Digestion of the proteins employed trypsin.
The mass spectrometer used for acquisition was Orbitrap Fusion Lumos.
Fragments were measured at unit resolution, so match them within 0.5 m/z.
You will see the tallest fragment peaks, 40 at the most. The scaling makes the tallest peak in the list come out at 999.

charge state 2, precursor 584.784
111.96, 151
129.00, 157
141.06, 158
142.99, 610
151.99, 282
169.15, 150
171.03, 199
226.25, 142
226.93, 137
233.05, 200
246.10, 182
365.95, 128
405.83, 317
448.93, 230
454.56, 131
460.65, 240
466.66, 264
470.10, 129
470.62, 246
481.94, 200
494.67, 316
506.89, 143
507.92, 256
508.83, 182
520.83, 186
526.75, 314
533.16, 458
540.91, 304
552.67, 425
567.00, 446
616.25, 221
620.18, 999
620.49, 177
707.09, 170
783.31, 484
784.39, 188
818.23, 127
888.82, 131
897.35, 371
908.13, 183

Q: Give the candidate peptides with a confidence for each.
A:
* GITNYSSAEAR (prob. 99%)

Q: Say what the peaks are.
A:
m/z 246.10: y2
m/z 533.16: y5
m/z 620.18: y6
m/z 783.31: y7
m/z 897.35: y8
m/z 171.03: b2
m/z 142.99: a2
m/z 784.39: y7 iso1

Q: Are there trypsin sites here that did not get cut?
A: None.

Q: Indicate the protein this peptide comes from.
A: Glutamate 5-kinase (proB, Q0K6P7), residues 331 to 341.

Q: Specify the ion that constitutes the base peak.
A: The ion at m/z 620.18 is y6, corresponding to the last 6 residues (SSAEAR), charge 1+.

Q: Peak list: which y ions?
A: y2, y5, y6, y7 and y8.